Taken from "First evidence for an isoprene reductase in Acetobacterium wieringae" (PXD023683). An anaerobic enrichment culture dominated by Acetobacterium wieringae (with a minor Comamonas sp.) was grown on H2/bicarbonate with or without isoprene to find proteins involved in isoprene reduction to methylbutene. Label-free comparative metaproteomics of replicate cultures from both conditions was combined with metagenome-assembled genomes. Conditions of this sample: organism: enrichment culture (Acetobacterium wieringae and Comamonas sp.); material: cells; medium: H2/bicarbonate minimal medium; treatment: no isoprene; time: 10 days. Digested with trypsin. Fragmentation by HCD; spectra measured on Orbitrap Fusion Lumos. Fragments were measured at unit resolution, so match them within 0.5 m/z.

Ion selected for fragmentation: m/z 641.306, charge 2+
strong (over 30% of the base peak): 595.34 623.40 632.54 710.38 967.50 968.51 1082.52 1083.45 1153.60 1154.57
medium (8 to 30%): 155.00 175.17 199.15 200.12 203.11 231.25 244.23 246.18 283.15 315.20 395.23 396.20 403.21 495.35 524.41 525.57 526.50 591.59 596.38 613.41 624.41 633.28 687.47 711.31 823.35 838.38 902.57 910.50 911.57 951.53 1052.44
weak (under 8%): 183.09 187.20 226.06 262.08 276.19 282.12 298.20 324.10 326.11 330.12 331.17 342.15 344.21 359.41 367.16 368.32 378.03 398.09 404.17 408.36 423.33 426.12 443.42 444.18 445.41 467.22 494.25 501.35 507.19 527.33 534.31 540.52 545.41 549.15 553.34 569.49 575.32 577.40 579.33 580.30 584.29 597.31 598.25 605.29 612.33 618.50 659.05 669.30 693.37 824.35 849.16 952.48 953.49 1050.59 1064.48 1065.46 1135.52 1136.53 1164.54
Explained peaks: 1153.60 [y11], 1082.52 [y10], 967.50 [y9], 1154.57 [y11 isotope], 1083.45 [y10 isotope], 632.54 [p-H2O^2+], 595.34 [y5], 710.38 [y6], 968.51 [y9 isotope], 823.35 [y7], 395.23 [y3], 175.17 [y1], 910.50 [y8], 315.20 [b3], 524.41 [y4], 596.38 [y5 isotope], 403.21 [y7-H2O^2+], 200.12 [b2], 711.31 [y6 isotope], 687.47 [b7], 1065.46 [y10-NH3], 1136.53 [y11-NH3], 824.35 [y7 isotope], 298.20 [b3-NH3], 183.09 [b2-NH3], 1064.48 [y10-H2O], 344.21 [a4], 669.30 [b7-H2O], 1135.52 [y11-H2O], 693.37 [y6-NH3]
Sequence: KADGSLDAEGYR - 99%
PTMs: none; Theoretical neutral mass: 1280.5997 Da; Intensity explained: 57%; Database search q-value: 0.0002; Neutral mass: 1280.597 Da; Stretches of unproven order: G10-Y11